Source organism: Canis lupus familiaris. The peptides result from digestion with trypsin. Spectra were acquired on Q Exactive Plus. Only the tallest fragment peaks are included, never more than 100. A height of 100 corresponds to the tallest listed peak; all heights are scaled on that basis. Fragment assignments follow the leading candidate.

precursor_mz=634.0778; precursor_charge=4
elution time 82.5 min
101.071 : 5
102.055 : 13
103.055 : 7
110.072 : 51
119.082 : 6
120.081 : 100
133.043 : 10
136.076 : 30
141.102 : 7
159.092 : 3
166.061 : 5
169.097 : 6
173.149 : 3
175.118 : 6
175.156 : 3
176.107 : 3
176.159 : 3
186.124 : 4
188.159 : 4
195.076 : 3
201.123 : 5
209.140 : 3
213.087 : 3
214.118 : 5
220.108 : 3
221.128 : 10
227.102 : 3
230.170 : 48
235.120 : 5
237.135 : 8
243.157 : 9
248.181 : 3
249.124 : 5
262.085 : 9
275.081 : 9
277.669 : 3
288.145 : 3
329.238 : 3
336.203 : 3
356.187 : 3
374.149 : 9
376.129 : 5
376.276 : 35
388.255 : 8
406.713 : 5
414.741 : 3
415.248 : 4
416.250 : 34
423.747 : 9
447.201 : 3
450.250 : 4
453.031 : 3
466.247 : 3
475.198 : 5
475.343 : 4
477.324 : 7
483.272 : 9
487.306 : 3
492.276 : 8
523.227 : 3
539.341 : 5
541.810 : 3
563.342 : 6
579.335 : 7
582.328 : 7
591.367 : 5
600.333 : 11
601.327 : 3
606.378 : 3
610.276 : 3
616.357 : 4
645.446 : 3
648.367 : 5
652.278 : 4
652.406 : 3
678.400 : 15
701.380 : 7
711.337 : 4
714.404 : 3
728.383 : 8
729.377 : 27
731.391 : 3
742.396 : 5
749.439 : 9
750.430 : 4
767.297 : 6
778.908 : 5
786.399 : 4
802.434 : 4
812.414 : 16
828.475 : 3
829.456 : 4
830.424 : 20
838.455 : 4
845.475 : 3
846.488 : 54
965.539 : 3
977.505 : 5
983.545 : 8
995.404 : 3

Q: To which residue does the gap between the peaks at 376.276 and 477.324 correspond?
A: Gap 101.048: threonine (T), residue mass 101.048.

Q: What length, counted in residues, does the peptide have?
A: Number of residues: 18.

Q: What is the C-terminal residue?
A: Lysine, written K.

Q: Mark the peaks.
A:
* 376.276 = y1
* 477.324 = y2
* 591.367 = y3
* 678.400 = y4
* 749.439 = y5
* 846.488 = y6
* 423.747 = y6(2+)
* 983.545 = y7
* 492.276 = y7(2+)
* 541.810 = y8(2+)
* 648.367 = y10(2+)
* 728.383 = y11(2+)
* 778.908 = y12(2+)
* 416.250 = b1
* 600.333 = b3
* 729.377 = b4
* 830.424 = b5
* 977.505 = b6
* 828.475 = y6-H2O
* 829.456 = y6-NH3
* 414.741 = y6-H2O(2+)
* 965.539 = y7-H2O
* 483.272 = y7-H2O(2+)
* 582.328 = b3-H2O
* 812.414 = b5-H2O
* 388.255 = a1
* 701.380 = a4
* 802.434 = a5
* 141.102 = internal PA-CO
* 169.097 = internal PA
* 186.124 = internal NV-CO
* 209.140 = internal VH-CO
* 214.118 = internal NV
* 221.128 = internal TF-CO
* 235.120 = internal HP
* 237.135 = internal VH
* 249.124 = internal TF
* 262.085 = internal TC(cam)
* 275.081 = internal C(cam)N
* 336.203 = internal VVH
* 374.149 = internal C(cam)NV
* 376.129 = internal TC(cam)N
* 450.250 = internal NVVH
* 475.198 = internal TC(cam)NV
* 102.055 = imm. E
* 110.072 = imm. H
* 120.081 = imm. F
* 133.043 = imm. C(cam)
* 159.092 = imm. W
* 230.170 = cleaved tag

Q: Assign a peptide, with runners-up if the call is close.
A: (tmt)-WPSETFTC(cam)NVVHPASNTK(tmt) (confident, 99%)

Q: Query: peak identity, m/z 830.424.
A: You are looking at b5 at m/z 830.424, which corresponds to the first 5 residues (WPSET), charge 1+.

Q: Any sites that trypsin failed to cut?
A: Count: 0.

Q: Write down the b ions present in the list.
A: b1, b3, b4, b5 and b6.